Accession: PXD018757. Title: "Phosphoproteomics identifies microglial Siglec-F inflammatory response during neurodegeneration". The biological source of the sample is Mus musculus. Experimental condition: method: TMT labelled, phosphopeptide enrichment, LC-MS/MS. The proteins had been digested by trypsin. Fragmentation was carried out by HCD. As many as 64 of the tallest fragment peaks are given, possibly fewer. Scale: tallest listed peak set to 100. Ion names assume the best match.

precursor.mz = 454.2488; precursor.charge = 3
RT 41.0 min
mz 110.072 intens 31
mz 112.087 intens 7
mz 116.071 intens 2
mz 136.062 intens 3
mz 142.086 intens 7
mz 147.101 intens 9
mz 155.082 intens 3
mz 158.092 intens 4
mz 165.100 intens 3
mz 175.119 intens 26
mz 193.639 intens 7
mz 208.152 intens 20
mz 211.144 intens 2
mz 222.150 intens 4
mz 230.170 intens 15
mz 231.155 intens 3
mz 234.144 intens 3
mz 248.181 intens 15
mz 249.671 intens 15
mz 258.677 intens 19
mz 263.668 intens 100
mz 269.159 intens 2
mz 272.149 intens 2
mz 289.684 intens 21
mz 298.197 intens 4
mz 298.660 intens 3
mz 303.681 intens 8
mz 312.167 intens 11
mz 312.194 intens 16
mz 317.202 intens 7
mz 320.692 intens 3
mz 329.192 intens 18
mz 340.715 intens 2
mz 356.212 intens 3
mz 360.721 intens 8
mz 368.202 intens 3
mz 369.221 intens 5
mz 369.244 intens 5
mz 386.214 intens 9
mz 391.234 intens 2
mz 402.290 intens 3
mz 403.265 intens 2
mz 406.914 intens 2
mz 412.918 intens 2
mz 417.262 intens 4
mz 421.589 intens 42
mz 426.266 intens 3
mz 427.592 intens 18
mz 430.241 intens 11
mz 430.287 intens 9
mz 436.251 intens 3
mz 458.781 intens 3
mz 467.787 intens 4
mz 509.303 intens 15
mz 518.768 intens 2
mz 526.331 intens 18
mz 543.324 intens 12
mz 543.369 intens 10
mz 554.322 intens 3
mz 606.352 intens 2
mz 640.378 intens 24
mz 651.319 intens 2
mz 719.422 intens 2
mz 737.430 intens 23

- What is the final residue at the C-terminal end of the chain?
  R = arginine.

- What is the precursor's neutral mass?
  Neutral mass: 1359.725 Da; formula: (m/z − 1.00728) × 3.

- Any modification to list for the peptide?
  Yes. Present: a TMT 6/10/11-plex tag on the N-terminus and phosphorylation on T3.

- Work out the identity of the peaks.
  263.668 -> b3-H3PO4++, 421.589 -> p-H3PO4+++, 175.119 -> y1+, 640.378 -> y6+, 737.430 -> y7+, 526.331 -> b3-H3PO4+, 329.192 -> y3+, 312.194 -> b4-H3PO4++, 230.170 -> cleaved tag, 543.324 -> y5+, 312.167 -> y3-NH3+, 430.241 -> y4+, 360.721 -> b5-H3PO4++, 112.087 -> R-NH3 immonium, 193.639 -> b1++, 369.221 -> y7++, 222.150 -> b2++, 417.262 -> b6-H3PO4++, 158.092 -> y1-NH3+, 467.787 -> b7-H3PO4++, 320.692 -> y6++, 426.266 -> b2-NH3+, 155.082 -> int(PG), 165.100 -> y3++, 211.144 -> int(PL), 719.422 -> y7-H2O+

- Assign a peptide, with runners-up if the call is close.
  (tmt)-RGT(ph)PPLTPGR (0.99)

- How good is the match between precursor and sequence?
  Compared with the calculated m/z (454.2482), the error amounts to +1.4 ppm.